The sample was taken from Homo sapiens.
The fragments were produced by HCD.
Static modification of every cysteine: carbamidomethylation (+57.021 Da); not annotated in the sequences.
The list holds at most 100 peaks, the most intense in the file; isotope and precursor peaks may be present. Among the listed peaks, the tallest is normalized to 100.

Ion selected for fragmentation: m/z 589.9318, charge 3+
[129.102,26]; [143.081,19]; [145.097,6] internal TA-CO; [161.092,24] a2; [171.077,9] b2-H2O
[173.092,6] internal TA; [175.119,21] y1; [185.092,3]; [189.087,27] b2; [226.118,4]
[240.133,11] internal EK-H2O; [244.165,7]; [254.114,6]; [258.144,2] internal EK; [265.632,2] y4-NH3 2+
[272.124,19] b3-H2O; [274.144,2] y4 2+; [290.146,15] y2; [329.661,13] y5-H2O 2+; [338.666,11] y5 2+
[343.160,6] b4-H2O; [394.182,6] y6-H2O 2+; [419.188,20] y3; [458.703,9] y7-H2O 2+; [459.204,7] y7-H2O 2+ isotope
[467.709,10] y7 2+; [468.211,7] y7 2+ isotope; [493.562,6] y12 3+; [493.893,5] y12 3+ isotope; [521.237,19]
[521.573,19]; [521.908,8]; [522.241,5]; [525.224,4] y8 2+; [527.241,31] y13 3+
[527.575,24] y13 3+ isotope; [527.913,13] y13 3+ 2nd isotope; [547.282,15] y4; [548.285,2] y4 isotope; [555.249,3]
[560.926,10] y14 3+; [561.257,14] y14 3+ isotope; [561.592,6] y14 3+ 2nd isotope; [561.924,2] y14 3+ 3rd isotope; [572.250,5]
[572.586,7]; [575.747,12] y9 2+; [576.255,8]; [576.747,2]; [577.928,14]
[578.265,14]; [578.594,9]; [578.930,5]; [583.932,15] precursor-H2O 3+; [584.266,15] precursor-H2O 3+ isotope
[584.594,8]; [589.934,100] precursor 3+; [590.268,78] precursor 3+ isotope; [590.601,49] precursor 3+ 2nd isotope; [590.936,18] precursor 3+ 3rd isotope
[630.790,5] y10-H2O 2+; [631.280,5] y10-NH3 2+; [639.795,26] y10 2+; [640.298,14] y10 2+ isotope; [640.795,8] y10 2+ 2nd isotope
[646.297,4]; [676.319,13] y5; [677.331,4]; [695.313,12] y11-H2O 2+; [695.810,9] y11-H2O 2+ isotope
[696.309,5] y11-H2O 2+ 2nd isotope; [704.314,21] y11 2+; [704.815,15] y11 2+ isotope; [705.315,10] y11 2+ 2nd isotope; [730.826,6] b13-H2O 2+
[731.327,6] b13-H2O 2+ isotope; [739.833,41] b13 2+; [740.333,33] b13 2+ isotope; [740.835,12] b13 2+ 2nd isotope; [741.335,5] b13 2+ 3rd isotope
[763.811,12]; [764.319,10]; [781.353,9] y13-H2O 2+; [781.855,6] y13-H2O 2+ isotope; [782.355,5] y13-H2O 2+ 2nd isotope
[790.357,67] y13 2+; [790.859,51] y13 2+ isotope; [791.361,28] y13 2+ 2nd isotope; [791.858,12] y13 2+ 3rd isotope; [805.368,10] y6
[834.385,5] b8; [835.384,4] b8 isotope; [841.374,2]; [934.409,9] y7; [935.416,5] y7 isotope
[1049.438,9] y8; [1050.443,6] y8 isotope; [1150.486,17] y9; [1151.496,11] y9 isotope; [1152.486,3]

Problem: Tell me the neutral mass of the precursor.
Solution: 1766.774 Da, calculated as (m/z − 1.00728) × 3.

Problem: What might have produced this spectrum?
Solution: STTAEKTDEEEKEDR - strong